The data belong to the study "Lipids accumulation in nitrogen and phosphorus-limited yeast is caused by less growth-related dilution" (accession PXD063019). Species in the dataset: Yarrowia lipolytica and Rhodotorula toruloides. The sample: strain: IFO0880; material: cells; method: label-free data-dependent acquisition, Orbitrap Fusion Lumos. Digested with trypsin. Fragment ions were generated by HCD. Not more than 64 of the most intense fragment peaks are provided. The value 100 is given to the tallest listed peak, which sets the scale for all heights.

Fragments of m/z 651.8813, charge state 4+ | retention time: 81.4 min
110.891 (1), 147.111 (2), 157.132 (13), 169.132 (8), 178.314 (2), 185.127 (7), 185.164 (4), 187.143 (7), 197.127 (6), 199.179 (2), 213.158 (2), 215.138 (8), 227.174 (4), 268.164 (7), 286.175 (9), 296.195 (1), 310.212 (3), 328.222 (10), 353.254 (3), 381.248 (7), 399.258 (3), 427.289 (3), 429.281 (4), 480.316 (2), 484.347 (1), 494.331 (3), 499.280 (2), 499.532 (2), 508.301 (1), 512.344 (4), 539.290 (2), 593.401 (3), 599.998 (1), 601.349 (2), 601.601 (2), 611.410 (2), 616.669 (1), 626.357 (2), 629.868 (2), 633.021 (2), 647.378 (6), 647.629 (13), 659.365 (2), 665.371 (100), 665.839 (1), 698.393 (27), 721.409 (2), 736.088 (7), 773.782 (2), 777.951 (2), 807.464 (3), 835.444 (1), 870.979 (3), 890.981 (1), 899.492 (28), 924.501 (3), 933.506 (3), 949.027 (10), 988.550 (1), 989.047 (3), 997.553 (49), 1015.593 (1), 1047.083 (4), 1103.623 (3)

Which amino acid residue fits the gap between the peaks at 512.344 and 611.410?
With a residue mass of 99.068, valine (V) matches the gap of 99.066.

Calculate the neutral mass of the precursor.
Subtract 1.00728 from the m/z and multiply the result by 4: 2603.496 Da.

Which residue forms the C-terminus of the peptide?
It is lysine (K).

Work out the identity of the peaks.
147.111 y_1 +K
187.143 y_3 2+ +LL
429.281 y_7 2+
721.409 y_12 2+
777.951 y_13 2+ +L
870.979 y_15 2+ +GE
899.492 y_16 2+ +G
599.998 y_16 3+
949.027 y_17 2+ +V
633.021 y_17 3+
997.553 y_18 2+ +P
665.371 y_18 3+
1047.083 y_19 2+ +V
698.393 y_19 3+
1103.623 y_20 2+ +L
736.088 y_20 3+
773.782 y_21 3+ +L
807.464 y_22 3+ +T
185.127 b_2 +AL
286.175 b_3 +T
399.258 b_4 +L
512.344 b_5 +L
611.410 b_6 +V
890.981 y_16-NH3 2+
988.550 y_18-H2O 2+
989.047 y_18-NH3 2+
268.164 b_3-H2O
381.248 b_4-H2O
494.331 b_5-H2O
593.401 b_6-H2O
157.132 a_2
484.347 a_5
647.378 prec-H2O 4+
647.629 prec-NH3 4+
169.132 internal VP-CO
185.164 internal LV-CO
197.127 internal VP
199.179 internal LL-CO
213.158 internal LV
215.138 internal LT
227.174 internal LL
296.195 internal VPV
310.212 internal LVP
328.222 internal LTL
427.289 internal TLLV

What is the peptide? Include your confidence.
ALTLLVPVGGELPSRDEIRSQLLK, 0.99

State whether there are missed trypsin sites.
Cleavage did not occur after R15 and R19; the total is 2.

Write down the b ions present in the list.
b2, b3, b4, b5 and b6.

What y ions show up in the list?
y1, y3, y7, y12, y13, y15, y16, y17, y18, y19, y20, y21 and y22.